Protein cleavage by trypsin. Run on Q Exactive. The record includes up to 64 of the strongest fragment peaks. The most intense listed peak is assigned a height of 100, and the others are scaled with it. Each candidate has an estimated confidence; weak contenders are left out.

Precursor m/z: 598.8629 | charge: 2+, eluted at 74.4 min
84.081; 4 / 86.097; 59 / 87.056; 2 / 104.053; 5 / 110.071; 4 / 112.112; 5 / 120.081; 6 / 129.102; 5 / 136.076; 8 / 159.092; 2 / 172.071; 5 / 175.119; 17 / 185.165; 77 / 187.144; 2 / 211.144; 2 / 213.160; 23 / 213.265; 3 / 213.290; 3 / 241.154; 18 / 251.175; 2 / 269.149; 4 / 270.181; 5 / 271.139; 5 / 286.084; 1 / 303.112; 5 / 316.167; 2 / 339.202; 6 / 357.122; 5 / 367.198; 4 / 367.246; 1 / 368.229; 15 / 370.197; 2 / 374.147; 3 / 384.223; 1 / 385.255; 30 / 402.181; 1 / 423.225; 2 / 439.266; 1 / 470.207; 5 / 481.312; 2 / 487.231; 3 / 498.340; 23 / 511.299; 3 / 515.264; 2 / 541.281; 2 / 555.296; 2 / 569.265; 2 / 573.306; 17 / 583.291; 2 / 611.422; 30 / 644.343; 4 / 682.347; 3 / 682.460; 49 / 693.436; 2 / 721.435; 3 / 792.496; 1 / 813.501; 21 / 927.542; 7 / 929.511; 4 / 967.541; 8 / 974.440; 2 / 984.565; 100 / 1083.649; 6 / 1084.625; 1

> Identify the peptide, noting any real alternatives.
LVGNMALLPLR (prob. 0.99)

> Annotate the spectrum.
86.10 -> L/I immonium | 87.06 -> N immonium | 104.05 -> M immonium | 172.07 -> int(GN) | 175.12 -> y1+ | 185.17 -> a2+ | 211.14 -> int(LP) | 213.16 -> b2+ | 270.18 -> b3+ | 271.14 -> int(VGN) | 303.11 -> int(GNM) | 316.17 -> int(MAL) | 367.20 -> b4-NH3+ | 367.25 -> y3-H2O+ | 368.23 -> y3-NH3+ | 374.15 -> int(GNMA) | 384.22 -> b4+ | 385.26 -> y3+ | 402.18 -> int(VGNM) | 481.31 -> y4-NH3+ | 498.34 -> y4+ | 515.26 -> b5+ | 611.42 -> y5+ | 682.46 -> y6+ | 813.50 -> y7+ | 927.54 -> y8+ | 967.54 -> y9-NH3+ | 984.57 -> y9+

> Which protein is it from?
Actin-related protein 2/3 complex subunit 3 (DPMN_010265, A0A9D4MYH8), residues 14 to 24.

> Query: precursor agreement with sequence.
Calc. m/z 598.8628, error +0.1 ppm.

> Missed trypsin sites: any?
There are none.

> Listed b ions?
b2, b3, b4 and b5.